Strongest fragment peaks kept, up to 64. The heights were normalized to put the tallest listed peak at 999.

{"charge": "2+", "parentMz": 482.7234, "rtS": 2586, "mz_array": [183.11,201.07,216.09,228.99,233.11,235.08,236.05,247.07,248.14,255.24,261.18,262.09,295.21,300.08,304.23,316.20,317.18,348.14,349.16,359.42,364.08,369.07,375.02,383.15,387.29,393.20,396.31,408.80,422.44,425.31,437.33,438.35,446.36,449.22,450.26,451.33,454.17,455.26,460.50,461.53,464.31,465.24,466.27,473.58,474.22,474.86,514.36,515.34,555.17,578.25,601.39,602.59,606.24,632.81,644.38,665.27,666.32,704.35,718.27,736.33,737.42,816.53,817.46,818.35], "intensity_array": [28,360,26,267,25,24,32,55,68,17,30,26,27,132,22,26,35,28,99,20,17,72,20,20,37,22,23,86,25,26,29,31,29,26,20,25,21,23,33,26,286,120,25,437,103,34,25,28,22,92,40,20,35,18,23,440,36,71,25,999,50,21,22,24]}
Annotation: a2 at 201.07; b2 at 228.99; b3 at 300.08; b4 at 387.29; y3 at 393.20; y4 at 464.31; y4 13C at 465.24; p-18^2+ at 473.58; b6-17 at 555.17; y5 at 578.25; y6 at 665.27; y6 13C at 666.32; y7-18 at 718.27; y7 at 736.33; y7 13C at 737.42; b8 at 818.35
Leading candidate: DLASNAMN(+0.98)K (75%)

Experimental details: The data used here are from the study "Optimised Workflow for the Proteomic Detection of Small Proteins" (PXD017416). Recorded for this sample: organism: Bacillus subtilis; strain: 168 trp+; material: cells; extract: Arg-C digest; method: LTQ Orbitrap Elite, CID. Fragmentation was carried out by CID. The fragment scans are low resolution (about ±0.5 m/z).